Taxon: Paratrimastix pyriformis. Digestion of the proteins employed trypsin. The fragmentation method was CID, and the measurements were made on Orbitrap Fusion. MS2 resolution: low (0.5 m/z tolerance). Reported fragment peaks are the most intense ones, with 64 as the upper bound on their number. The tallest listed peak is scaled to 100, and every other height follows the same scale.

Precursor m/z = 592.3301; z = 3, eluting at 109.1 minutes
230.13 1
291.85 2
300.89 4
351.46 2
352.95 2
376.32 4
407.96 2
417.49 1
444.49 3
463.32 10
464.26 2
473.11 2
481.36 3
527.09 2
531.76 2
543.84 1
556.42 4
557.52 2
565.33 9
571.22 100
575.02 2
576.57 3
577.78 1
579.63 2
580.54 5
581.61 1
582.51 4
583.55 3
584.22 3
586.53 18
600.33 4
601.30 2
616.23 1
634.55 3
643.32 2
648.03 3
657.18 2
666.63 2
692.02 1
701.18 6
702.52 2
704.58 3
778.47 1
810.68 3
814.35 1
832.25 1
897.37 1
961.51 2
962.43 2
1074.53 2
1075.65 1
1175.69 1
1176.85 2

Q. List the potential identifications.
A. [TMT6plex]-VDLM[Oxidation]QELTHSK[TMT6plex]
Reliability: 0.99

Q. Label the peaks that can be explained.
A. y3 2+ = 300.89, y4 2+ = 351.46, y1 = 376.32, y2 = 463.32, y2 13C = 464.26, b6 2+ = 481.36, y3-H2O = 582.51, precursor-H2O 3+ = 586.53, y3 = 600.33, y3 13C = 601.30, b9-H2O 2+ = 648.03, y9 2+ = 666.63, b4 = 704.58, b6 = 961.51, b8 = 1175.69

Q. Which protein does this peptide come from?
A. Ribosome production factor 1 (PAPYR_6219, A0ABQ8UI52), residues 664 to 674.

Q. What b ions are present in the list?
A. b4, b6 and b8.

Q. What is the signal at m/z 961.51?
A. m/z 961.51 is labelled b6, which refers to the first 6 residues (VDLMQE), charge 1+.